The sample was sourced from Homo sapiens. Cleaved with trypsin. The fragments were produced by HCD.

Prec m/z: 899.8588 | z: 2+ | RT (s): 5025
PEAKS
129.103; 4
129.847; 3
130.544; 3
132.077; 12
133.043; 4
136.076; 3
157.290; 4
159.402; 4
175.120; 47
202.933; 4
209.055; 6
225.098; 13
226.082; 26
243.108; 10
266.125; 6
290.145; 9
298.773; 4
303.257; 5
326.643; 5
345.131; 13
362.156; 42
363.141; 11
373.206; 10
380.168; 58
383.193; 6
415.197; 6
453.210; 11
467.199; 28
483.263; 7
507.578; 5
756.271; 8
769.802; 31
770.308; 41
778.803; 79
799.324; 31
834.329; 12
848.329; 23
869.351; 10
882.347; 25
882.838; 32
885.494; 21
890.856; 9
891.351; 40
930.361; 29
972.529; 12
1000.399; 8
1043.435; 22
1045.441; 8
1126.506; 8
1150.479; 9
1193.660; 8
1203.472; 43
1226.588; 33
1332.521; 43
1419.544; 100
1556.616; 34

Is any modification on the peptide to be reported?
Affirmative: carbamidomethylation on C6 and carbamidomethylation on C9.

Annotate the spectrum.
[(175.120, "y1 +R"), (290.145, "y2 +D"), (453.210, "y3 +Y"), (799.324, "y5 +C[+57.0215]W"), (930.361, "y6 +M"), (1043.435, "y7 +L"), (1203.472, "y8 +C[+57.0215]"), (1332.521, "y9 +E"), (1419.544, "y10 +S"), (1556.616, "y11 +H"), (778.803, "y11^2+"), (243.108, "b2 +NQ"), (380.168, "b3 +H"), (467.199, "b4 +S"), (756.271, "b6 +EC[+57.0215]"), (869.351, "b7 +L"), (1000.399, "b8 +M"), (769.802, "y11-18^2+"), (834.329, "y12-17^2+"), (225.098, "b2-18"), (226.082, "b2-17"), (362.156, "b3-18"), (363.141, "b3-17"), (890.856, "precursor-18^2+"), (891.351, "precursor-17^2+"), (266.125, "int. QH"), (133.043, "C(cam) immonium"), (136.076, "Y immonium"), (770.308, "y11-18^2+ M+1")]

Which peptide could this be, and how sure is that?
NQHSEC[+57.0215]LMC[+57.0215]WYDR
Est. probability: 0.99
Not ruled out: none close

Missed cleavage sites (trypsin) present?
No missed sites.

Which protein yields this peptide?
5'-3' exoribonuclease 1 (XRN1, Q8IZH2), residues 593 to 605.

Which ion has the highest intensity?
m/z 1419.544 is due to y10, that is, the last 10 residues (SECLMCWYDR), charge 1+.